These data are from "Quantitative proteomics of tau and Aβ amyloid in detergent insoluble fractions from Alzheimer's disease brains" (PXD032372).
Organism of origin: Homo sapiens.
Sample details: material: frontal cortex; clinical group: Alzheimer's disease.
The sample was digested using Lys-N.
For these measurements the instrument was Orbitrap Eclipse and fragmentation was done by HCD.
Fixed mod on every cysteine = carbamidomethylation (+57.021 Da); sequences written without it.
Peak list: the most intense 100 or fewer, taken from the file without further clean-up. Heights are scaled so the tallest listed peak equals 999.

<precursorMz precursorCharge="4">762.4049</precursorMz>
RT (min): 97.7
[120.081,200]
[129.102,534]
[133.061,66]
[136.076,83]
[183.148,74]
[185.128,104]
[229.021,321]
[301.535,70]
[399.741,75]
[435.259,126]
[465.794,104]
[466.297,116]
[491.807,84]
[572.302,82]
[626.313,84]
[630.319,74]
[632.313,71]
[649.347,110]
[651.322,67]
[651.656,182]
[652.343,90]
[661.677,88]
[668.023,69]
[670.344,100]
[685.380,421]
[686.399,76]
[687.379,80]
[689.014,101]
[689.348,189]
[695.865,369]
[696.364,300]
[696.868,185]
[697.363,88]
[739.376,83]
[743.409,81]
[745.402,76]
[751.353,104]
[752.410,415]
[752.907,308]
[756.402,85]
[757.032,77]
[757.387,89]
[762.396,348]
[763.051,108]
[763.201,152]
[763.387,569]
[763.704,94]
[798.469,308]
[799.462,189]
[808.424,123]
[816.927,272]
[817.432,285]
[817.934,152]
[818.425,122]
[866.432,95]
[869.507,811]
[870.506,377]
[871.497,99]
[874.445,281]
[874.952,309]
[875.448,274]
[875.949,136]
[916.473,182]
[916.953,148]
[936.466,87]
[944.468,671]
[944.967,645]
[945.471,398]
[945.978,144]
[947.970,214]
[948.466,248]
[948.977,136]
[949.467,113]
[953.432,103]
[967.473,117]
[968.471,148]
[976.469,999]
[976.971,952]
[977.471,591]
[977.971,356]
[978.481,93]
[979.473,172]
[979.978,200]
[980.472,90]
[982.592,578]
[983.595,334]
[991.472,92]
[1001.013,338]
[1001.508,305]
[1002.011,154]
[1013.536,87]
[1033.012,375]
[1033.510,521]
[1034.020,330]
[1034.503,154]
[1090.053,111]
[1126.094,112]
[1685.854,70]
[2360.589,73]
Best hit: KSLQDIIAILGM[Oxidation]DELSEEDKLTVSRAR
Confidence: confident
PTMs: oxidation on M12 | Explained intensity: 69% | Protein: ATP synthase F(1) complex subunit beta, mitochondrial (ATP5F1B, P06576)
Assigned peaks: y17(2+) at 976.469, y17(2+) M+1 at 976.971, b8 at 869.507, y17-CH4SO(2+) at 944.468, y17-CH4SO(2+) M+1 at 944.967, y17(2+) M+2 at 977.471, b9 at 982.592, y18(2+) M+1 at 1033.510, b6 at 685.380, y13(2+) at 752.410, y17-CH4SO(2+) M+2 at 945.471, b8 M+1 at 870.506, y18(2+) at 1033.012, y12(2+) at 695.865, y17(2+) M+3 at 977.971, y18-CH4SO(2+) at 1001.013, b9 M+1 at 983.595, y18(2+) M+2 at 1034.020, y15(2+) M+1 at 874.952, y13(2+) M+1 at 752.907, b7 at 798.469, y18-CH4SO(2+) M+1 at 1001.508, y12(2+) M+1 at 696.364, y14(2+) M+1 at 817.432, y15(2+) at 874.445, y15(2+) M+2 at 875.448, y14(2+) at 816.927, y16(2+) M+1 at 948.466, y16(2+) at 947.970, y18(3+) M+1 at 689.348, y12(2+) M+2 at 696.868, y18-CH4SO(2+) M+2 at 1002.011, y14(2+) M+2 at 817.934, y17-CH4SO(2+) M+3 at 945.978, y15(2+) M+3 at 875.949, b8(2+) at 435.259, y14-NH3(2+) at 808.424, y17-H2O(2+) at 967.473, y8(2+) M+1 at 466.297, internal-IA at 185.128, y8(2+) at 465.794, y18(3+) at 689.014, y11(2+) at 652.343, b9(2+) at 491.807, b5 at 572.302, y13-H2O(2+) at 743.409, b7(2+) at 399.741, y16(3+) at 632.313, y17(3+) at 651.322